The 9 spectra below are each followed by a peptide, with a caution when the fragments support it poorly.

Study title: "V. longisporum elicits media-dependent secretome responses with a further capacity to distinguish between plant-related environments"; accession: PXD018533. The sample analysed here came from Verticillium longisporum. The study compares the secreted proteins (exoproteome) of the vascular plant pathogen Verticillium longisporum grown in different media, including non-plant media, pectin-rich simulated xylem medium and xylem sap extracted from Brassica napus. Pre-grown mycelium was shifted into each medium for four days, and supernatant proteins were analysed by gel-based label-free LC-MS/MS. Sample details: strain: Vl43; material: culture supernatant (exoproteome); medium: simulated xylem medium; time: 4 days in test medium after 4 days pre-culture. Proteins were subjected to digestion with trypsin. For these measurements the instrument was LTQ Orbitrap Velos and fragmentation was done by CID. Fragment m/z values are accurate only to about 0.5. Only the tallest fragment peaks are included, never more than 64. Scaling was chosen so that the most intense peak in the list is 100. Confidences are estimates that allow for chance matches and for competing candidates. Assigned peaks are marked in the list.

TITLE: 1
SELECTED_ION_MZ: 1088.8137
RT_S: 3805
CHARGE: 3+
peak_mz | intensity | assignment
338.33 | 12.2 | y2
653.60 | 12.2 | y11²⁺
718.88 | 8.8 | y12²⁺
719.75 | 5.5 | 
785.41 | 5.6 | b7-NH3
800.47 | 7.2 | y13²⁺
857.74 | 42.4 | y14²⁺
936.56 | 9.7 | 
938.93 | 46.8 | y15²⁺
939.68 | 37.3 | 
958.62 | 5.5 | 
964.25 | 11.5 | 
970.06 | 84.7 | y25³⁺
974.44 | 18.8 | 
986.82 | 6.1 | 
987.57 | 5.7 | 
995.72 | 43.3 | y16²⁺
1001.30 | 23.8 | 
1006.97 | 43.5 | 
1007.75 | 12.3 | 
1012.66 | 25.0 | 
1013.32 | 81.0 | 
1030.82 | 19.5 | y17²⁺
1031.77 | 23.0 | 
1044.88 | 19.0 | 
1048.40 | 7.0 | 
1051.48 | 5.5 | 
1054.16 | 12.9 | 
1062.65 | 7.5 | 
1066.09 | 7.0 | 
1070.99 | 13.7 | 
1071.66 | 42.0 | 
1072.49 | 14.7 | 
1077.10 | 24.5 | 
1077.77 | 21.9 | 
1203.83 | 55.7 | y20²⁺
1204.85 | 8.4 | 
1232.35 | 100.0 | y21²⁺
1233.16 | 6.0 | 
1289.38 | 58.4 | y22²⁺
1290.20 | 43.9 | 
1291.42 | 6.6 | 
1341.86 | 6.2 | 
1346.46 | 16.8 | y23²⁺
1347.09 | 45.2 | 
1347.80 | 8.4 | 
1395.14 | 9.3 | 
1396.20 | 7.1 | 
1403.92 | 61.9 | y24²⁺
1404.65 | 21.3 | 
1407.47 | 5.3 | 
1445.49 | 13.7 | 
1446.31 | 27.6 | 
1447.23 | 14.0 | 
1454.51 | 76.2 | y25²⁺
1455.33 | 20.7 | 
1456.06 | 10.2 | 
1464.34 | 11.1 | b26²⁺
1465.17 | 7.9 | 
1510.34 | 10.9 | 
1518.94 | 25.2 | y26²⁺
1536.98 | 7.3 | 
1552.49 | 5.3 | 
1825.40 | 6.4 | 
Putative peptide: DIETNNN(+0.98)GPFTALYNYMNSGHVQTEDYR
How sure: medium
Close rivals: DIETNN(+0.98)NGPFTALYNYMNSGHVQTEDYR, very low; DIETN(+0.98)NNGPFTALYNYMNSGHVQTEDYR, very low
Same sequence; the site is what is uncertain.
Measured neutral mass: 3263.419 Da

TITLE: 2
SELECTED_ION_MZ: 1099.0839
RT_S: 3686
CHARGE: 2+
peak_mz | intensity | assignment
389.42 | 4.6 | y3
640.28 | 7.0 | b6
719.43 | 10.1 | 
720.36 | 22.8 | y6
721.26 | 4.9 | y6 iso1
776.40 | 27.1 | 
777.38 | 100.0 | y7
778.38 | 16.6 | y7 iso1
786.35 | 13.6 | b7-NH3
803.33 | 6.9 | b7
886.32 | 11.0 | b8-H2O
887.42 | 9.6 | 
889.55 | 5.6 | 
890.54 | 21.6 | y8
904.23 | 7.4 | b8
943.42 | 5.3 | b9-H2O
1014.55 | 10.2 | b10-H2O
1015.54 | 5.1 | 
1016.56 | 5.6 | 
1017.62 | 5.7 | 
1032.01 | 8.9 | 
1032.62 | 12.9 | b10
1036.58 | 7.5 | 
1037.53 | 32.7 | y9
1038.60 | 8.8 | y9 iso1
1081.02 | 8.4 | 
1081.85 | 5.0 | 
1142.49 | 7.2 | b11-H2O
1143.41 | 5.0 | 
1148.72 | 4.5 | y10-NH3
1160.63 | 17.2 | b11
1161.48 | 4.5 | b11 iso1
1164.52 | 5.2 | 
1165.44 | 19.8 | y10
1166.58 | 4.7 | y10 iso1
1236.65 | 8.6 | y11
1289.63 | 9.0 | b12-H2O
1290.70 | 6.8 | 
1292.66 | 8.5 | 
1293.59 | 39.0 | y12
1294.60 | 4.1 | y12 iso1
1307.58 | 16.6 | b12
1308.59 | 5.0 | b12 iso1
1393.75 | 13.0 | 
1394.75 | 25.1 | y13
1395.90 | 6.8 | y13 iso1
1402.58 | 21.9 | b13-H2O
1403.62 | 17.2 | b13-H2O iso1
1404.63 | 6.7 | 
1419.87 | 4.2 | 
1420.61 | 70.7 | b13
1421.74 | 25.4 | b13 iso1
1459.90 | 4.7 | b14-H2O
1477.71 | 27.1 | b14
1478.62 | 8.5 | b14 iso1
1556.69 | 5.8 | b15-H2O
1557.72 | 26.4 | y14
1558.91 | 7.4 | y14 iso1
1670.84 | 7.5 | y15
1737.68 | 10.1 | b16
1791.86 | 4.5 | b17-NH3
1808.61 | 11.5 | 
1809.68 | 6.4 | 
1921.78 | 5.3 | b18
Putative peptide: LANDLLYTGAQFLGPYALQ(+0.98)K
How sure: fairly high
Close rivals: none
Bond coverage: 13 of 19; Measured neutral mass: 2196.153 Da; Order not shown by the fragments: L1-L5, P15-Y16, Q19-K20

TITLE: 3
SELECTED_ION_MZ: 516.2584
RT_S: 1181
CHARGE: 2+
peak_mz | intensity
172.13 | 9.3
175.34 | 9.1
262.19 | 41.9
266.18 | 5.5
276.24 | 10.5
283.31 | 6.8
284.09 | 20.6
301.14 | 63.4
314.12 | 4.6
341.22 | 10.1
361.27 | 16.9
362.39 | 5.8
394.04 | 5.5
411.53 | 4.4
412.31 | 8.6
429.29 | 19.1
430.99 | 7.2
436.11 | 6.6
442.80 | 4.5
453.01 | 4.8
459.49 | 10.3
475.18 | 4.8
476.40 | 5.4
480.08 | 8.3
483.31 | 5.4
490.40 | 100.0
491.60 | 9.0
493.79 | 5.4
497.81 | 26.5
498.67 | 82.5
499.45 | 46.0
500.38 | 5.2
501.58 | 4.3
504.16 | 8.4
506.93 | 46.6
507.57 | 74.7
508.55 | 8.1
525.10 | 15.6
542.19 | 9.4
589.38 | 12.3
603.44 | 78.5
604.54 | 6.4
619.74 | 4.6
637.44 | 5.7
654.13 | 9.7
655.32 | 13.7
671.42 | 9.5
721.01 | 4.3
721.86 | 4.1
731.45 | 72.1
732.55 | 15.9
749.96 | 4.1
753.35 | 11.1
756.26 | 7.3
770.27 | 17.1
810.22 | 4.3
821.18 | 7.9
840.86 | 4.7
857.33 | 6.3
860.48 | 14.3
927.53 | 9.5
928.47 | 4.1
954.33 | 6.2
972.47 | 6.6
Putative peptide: no peptide assigned
Measured neutral mass: 1030.502 Da

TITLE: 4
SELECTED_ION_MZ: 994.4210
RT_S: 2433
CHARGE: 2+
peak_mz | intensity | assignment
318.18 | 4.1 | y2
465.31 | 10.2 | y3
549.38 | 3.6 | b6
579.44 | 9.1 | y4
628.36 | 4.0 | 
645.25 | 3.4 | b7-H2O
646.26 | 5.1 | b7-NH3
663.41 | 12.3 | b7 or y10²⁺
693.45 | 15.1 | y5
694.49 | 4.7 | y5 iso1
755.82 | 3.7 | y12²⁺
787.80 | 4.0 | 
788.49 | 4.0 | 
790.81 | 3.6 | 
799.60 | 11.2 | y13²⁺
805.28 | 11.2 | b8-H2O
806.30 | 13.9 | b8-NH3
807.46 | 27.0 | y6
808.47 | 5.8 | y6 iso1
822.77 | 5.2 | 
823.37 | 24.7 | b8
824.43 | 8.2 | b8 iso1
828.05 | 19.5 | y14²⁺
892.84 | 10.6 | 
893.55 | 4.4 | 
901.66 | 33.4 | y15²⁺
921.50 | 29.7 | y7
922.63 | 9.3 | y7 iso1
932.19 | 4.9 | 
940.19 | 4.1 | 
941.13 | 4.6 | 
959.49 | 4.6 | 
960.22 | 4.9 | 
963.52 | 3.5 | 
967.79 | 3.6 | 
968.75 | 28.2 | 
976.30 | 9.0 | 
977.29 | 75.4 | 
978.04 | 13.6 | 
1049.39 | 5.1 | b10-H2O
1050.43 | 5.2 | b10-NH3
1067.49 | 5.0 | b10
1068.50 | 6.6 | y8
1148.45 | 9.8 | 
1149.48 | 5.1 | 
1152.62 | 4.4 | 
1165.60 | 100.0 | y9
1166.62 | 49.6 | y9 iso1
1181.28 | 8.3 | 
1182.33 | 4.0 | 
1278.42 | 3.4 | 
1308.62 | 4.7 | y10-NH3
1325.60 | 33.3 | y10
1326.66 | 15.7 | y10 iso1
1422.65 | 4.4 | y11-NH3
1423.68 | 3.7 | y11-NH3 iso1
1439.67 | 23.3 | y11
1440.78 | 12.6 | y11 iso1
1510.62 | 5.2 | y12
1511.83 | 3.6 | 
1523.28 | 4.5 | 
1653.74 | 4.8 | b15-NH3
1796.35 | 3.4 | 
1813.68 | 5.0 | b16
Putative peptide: ADFGSANC(+57.02)PFNNNNFE(+14.02)R
How sure: fairly high
Close rivals: none
Bond coverage: 15 of 16; Measured neutral mass: 1986.827 Da; Order not shown by the fragments: A1-D2

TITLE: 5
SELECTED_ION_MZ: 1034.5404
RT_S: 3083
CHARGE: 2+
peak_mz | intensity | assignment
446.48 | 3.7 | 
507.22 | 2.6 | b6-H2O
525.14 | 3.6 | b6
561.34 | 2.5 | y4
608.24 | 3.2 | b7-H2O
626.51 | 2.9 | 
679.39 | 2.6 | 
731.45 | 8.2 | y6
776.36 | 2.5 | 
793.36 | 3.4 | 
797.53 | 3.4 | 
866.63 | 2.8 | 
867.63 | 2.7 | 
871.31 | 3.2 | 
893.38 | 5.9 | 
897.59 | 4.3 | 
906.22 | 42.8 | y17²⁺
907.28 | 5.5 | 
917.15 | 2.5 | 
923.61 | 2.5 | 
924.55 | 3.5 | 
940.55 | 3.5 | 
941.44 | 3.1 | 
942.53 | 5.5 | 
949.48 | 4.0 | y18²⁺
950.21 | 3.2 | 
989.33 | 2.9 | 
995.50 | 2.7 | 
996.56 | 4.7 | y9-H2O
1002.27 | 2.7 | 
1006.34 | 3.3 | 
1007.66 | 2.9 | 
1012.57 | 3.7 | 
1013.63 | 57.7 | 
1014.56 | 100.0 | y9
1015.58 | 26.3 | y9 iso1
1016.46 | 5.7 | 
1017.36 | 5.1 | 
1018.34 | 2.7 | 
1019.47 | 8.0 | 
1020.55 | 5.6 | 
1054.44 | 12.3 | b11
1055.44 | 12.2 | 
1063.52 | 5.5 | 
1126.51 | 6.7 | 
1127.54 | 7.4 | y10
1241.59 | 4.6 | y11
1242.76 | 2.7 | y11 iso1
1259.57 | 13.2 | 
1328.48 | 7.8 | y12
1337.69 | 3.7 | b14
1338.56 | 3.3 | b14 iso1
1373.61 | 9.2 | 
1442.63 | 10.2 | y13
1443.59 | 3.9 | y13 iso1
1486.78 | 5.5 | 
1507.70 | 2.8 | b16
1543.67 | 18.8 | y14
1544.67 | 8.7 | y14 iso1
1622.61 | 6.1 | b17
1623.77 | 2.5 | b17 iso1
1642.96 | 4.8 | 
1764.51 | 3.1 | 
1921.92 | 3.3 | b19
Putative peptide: IGSPAVTNSNIPGQ(+0.98)GLDWLK
How sure: medium
Close rivals: IGSPAVTNSN(+0.98)IPGQGLDWLK, very low
Same sequence; the site is what is uncertain.
Measured neutral mass: 2067.066 Da

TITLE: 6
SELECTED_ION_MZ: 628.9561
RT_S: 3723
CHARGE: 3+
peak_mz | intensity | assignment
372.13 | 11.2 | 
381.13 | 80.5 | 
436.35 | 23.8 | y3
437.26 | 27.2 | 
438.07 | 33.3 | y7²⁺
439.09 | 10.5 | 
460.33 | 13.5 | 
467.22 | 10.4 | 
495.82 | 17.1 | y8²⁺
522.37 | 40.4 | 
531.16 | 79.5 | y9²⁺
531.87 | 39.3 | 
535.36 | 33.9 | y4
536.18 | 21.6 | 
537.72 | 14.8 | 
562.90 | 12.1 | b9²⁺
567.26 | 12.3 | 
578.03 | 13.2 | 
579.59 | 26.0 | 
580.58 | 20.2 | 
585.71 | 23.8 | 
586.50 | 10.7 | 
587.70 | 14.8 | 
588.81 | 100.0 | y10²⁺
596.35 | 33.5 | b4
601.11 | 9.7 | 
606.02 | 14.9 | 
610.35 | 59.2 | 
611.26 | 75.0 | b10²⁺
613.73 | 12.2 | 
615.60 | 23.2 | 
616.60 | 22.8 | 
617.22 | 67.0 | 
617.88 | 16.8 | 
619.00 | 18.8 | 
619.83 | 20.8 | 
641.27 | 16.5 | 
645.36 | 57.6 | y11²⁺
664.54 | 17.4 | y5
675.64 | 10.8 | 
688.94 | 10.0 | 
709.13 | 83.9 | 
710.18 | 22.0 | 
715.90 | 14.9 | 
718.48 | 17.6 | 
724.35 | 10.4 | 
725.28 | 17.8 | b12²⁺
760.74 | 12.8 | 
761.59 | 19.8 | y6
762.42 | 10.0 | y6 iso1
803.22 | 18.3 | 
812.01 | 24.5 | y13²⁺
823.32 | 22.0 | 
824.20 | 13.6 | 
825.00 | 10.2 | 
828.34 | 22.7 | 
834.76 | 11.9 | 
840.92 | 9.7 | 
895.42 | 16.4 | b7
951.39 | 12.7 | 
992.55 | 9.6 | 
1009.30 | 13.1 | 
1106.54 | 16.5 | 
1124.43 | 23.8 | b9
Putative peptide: FDWFLN(+0.98)ADNPQ(+0.98)VNFR
How sure: medium
Close rivals: FDWFLN(+0.98)ADNPQVN(+0.98)FR, very low; FDWFLNADN(+0.98)PQ(+0.98)VNFR, very low
Same sequence; the site is what is uncertain.
Measured neutral mass: 1883.846 Da

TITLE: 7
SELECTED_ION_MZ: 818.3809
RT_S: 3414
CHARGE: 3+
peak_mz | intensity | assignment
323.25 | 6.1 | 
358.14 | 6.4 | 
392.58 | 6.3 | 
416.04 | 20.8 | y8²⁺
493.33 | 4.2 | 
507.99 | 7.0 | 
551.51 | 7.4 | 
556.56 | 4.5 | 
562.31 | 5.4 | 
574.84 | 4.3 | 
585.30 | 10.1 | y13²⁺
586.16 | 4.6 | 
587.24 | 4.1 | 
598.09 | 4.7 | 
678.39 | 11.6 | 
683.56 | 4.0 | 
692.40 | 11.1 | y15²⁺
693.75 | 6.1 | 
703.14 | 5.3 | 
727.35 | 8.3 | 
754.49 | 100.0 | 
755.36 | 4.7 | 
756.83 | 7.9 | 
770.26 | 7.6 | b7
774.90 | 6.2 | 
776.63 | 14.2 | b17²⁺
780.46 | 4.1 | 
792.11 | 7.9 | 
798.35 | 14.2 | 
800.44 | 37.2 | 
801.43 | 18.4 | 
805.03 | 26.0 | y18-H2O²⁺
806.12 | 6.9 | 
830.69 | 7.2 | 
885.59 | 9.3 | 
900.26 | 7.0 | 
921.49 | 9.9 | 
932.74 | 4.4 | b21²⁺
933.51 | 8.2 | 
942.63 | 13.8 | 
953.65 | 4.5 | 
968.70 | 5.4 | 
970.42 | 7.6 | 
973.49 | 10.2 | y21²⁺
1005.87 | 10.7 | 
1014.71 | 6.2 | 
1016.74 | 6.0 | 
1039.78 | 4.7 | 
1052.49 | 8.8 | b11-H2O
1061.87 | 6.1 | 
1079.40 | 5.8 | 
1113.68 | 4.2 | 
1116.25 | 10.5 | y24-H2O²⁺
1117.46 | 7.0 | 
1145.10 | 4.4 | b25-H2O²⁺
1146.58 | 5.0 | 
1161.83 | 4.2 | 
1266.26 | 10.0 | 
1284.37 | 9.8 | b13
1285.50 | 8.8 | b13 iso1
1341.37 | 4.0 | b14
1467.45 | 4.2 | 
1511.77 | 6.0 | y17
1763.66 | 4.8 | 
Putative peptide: GFFGVFDGDGADVGPGGAPGSDAIE(+14.02)K
How sure: very low
Close rivals: GFFGVFDGDGADVGPGGAPGSD(+14.02)AIEK, very low
Same sequence; the site is what is uncertain.
Measured neutral mass: 2452.121 Da

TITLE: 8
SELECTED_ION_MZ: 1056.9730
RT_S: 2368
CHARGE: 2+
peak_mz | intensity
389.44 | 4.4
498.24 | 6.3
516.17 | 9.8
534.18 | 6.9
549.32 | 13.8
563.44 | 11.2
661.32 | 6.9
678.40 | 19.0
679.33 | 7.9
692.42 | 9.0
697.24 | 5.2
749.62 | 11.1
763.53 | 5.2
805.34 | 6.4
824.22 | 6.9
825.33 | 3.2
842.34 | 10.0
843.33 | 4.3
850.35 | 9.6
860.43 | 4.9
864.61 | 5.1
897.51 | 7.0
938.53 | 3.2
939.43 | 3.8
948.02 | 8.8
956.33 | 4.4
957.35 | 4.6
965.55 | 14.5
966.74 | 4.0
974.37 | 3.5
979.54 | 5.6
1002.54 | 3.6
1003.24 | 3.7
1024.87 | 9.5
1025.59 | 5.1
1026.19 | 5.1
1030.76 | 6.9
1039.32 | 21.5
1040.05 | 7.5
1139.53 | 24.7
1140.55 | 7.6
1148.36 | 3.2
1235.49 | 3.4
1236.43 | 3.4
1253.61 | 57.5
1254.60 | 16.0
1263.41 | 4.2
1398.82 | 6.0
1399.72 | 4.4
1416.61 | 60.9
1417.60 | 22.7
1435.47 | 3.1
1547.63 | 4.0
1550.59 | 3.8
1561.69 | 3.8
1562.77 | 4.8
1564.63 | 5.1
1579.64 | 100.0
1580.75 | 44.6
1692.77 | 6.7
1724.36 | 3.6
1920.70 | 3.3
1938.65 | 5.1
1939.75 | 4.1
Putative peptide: no confident match
Measured neutral mass: 2111.931 Da

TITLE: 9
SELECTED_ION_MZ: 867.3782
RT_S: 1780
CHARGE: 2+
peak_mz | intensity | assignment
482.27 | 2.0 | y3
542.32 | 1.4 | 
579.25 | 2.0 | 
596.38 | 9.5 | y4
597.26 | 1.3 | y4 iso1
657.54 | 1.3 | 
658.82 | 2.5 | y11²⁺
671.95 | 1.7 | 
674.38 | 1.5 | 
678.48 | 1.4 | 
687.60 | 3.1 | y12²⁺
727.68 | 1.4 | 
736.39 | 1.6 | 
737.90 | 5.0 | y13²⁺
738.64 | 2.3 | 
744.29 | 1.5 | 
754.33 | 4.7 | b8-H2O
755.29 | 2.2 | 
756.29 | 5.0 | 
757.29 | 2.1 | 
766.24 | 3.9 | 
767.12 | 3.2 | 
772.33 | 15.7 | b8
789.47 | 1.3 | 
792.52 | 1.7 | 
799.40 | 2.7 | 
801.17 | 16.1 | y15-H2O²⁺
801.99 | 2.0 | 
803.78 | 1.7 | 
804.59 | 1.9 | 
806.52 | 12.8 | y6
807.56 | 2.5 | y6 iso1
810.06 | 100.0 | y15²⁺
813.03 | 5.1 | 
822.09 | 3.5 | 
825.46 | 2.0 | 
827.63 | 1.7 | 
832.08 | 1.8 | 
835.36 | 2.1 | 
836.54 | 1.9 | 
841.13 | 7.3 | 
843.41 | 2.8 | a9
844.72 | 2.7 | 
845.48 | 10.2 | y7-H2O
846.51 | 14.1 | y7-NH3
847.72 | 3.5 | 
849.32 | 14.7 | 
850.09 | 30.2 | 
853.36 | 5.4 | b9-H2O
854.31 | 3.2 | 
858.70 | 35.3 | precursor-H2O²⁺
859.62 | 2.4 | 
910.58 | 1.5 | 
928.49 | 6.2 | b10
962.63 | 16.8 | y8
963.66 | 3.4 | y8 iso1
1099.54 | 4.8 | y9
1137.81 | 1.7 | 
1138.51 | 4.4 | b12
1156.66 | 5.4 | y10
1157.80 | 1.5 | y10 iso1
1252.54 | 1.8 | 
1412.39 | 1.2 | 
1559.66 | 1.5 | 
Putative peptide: N(+0.98)SGTGC(+57.02)GHVGPINC(+57.02)FR
How sure: high
Close rivals: none
Bond coverage: 10 of 15; Measured neutral mass: 1732.742 Da; Order not shown by the fragments: S2-G3, V9-G10, P11-I12, C14-R16